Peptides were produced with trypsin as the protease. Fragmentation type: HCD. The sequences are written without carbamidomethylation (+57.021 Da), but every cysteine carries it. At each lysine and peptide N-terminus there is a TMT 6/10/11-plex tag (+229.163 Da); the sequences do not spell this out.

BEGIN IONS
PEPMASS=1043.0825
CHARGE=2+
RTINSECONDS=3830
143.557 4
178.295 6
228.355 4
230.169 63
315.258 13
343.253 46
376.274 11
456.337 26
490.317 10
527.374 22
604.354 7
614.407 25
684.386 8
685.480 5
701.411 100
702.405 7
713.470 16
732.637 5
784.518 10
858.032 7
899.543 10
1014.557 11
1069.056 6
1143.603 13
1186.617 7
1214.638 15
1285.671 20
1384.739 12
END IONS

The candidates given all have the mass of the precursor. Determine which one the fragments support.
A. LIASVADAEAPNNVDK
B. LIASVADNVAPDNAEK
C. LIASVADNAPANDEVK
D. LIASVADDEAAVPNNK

D = LIASVADDEAAVPNNK. Matching b and y ions: 9 for A, 9 for B, 9 for C and 17 for D.

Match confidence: near certain
Peak labels:
- y4, 701.41
- cleaved tag, 230.17
- b1, 343.25
- b2, 456.34
- b4, 614.41
- b3, 527.37
- b11, 1285.67
- b5, 713.47
- b10, 1214.64
- b9, 1143.60
- a1, 315.26
- b12, 1384.74
- b8, 1014.56
- y1, 376.27
- y2, 490.32
- b6, 784.52
- b7, 899.54
- y4-NH3, 684.39
- y9, 1186.62
- y3, 604.35
- a5, 685.48